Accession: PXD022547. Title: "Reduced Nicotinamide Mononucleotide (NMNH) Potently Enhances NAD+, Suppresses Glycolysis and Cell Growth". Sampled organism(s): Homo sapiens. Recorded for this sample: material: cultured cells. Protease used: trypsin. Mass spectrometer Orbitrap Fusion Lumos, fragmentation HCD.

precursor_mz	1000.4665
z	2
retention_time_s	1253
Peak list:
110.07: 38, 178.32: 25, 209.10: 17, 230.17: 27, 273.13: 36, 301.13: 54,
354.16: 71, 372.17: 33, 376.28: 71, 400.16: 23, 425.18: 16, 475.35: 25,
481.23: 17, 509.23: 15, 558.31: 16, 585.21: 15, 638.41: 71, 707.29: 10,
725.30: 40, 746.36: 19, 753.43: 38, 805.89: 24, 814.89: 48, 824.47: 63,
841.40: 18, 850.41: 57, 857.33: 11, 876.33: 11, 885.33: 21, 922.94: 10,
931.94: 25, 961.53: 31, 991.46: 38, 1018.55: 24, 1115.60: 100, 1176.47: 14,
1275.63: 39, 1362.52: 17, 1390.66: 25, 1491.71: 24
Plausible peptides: {"HYAHTDC(+57.02)PGHADYVK(+229.16)": "99%"}
Modifications: carbamidomethylation on C7 and a TMT 6/10/11-plex tag on K15; Calculated monoisotopic mass: 1998.9209 Da; Bonds covered: 14 of 14; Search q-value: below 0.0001; Organism: Homo sapiens; Precursor neutral mass: 1998.918 Da; Stretches of unproven order: none
Labelled peaks: 376.28 (y1+ +K(+229.16)); 475.35 (y2+ +V); 638.41 (y3+ +Y); 753.43 (y4+ +D); 824.47 (y5+ +A); 961.53 (y6+ +H); 1018.55 (y7+ +G); 1115.60 (y8+ +P); 558.31 (y8++); 1275.63 (y9+ +C(+57.02)); 1390.66 (y10+ +D); 1491.71 (y11+ +T); 746.36 (y11++); 814.89 (y12++ +H); 850.41 (y13++ +A); 931.94 (y14++ +Y); 301.13 (b2+ +HY); 372.17 (b3+ +A); 509.23 (b4+ +H); 725.30 (b6+ +TD); 885.33 (b7+ +C(+57.02)); 1176.47 (b10+ +PGH); 1362.52 (b12+ +AD); 805.89 (y12-H2O++); 841.40 (y13-H2O++); 922.94 (y14-H2O++); 354.16 (b3-H2O+); 707.29 (b6-H2O+); 273.13 (a2+); 481.23 (a4+); 857.33 (a7+); 991.46 (parent-H2O++); 209.10 (internal AH); 425.18 (internal AHTD); 110.07 (immonium H); 230.17 (whole tag)